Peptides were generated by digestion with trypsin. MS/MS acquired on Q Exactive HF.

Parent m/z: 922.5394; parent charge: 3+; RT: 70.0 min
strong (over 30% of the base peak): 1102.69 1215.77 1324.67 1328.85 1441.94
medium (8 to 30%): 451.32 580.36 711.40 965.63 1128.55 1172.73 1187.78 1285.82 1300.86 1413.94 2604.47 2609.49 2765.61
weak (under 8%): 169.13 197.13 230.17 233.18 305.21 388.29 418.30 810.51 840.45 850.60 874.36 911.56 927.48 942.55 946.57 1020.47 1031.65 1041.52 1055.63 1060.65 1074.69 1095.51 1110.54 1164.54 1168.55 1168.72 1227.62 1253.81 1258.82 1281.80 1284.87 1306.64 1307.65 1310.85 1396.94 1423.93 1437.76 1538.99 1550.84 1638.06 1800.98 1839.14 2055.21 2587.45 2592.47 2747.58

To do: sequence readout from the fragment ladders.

The precursor sits at m/z 922.5394 with charge 3+, so the neutral mass is 2764.596 Da.

The y-ion series, read from the C-terminus, with a start of 19.018 (water plus a proton):
y1 451.32: +432.30 = K(+304.21)
y2 580.36: +129.04 = E
y3 711.40: +131.04 = M
y4 840.45: +129.05 = E
y5 927.48: +87.03 = S
y6 1041.52: +114.04 = N
y7 1128.55: +87.03 = S
y8 1227.62: +99.07 = V
y9 1324.67: +97.05 = P
y10 1437.76: +113.09 = L/I
y11 1550.84: +113.08 = L/I
y13 1800.98: +250.14 = a gap that may be H + L/I (this step gives no order)
Beyond the last y ion, up to the whole peptide (MH+): 964.62 = residues left unassigned

We read the b series from the N-terminus, starting from a proton (1.007):
b1 418.30: +417.29 = L/I with the terminal +304.21
b2 850.60: +432.30 = K(+304.21)
b3 965.63: +115.03 = D
b4 1102.69: +137.06 = H
b5 1215.77: +113.08 = L/I
b6 1328.85: +113.08 = L/I
b7 1441.94: +113.09 = L/I
b8 1538.99: +97.05 = P
b9 1638.06: +99.07 = V
b11 1839.14: +201.08 = a gap that may be N + S (this step gives no order)
b13 2055.21: +216.07 = a gap that may be D + T, or E + S (this step gives no order)
Last b ion to MH+ minus water: 692.38 = residues left unassigned

Record: peptide (tmtpro)-LK(tmtpro)DHLLIPVSNSEMEK(tmtpro), matched; mass 2764.598 Da, calculated. Caveat: nothing in these steps tells L from I.

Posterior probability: 0.99
Peak assignments: 169.13 (int(PV-CO)), 197.13 (int(PV)), 305.21 (cleaved tag), 418.30 (b1), 451.32 (y1), 580.36 (y2), 711.40 (y3), 840.45 (y4), 850.60 (b2), 911.56 (b11-NH3++), 927.48 (y5), 965.63 (b3), 1041.52 (y6), 1074.69 (a4), 1102.69 (b4), 1110.54 (y7-H2O), 1128.55 (y7), 1187.78 (a5), 1215.77 (b5), 1227.62 (y8), 1300.86 (a6), 1307.65 (y9-NH3), 1310.85 (b6-H2O), 1324.67 (y9), 1328.85 (b6), 1413.94 (a7), 1423.93 (b7-H2O), 1437.76 (y10), 1441.94 (b7), 1538.99 (b8), 1550.84 (y11), 1638.06 (b9), 1800.98 (y13), 1839.14 (b11), 2055.21 (b13), 2765.61 (prec)